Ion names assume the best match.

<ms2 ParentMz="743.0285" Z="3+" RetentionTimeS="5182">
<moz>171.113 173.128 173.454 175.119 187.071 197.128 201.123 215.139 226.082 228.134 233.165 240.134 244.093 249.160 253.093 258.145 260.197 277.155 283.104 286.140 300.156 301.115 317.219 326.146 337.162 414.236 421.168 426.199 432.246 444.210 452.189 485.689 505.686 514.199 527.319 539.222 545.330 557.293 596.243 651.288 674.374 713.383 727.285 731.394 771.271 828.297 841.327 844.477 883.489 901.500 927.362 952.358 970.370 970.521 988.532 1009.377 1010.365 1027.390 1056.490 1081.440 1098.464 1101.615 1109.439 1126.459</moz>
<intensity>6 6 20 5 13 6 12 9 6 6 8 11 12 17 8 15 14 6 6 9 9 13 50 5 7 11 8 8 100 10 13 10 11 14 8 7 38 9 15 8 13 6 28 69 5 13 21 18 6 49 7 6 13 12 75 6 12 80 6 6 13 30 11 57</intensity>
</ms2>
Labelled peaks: y2 = 260.197; y3 = 317.219; y4 = 432.246; y5 = 545.330; y6 = 674.374; y7 = 731.394; y8 = 844.477; y9 = 901.500; y10 = 988.532; y11 = 1101.615; b3 = 337.162; b4 = 452.189; b5 = 539.222; b6 = 596.243; b7 = 727.285; b8 = 841.327; b8++ = 421.168; b9 = 970.370; b9++ = 485.689; b10 = 1027.390; b10++ = 514.199; b11 = 1126.459; y4-H2O = 414.236; y7-H2O = 713.383; y9-H2O = 883.489; y10-H2O = 970.521; b9-H2O = 952.358; b10-H2O = 1009.377; b10-NH3 = 1010.365; b10-NH3++ = 505.686; b11-NH3 = 1109.439; a11 = 1098.464; internal GL = 171.113; internal IS-CO = 173.128; internal EG = 187.071; internal IS = 201.123; internal NE-H2O = 226.082; internal GLG = 228.134; internal ISG-H2O = 240.134; internal NE = 244.093; internal HD = 253.093; internal ISG = 258.145; internal NEG-H2O = 283.104; internal EGV = 286.140; internal LGE = 300.156; internal NEG = 301.115
Candidates:
#1 AQHDSGMNEGVISGLGEIN[+0.9840]GLK | 0.60
#2 AQHDSGMNEGVISGIGEIN[+0.9840]GLK | 0.25
#3 AQHDSGMNEGVISGIGELN[+0.9840]GIK | 0.10

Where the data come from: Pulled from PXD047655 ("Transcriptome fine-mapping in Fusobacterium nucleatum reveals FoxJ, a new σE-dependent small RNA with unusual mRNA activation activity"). Sample source (organism): Fusobacterium nucleatum subsp. nucleatum ATCC 23726. Recorded for this sample: strain: ATCC 23726; material: cells; genome: NZ_CP028109.1. Protein cleavage by trypsin. Recorded with HCD fragmentation (instrument: Orbitrap Fusion).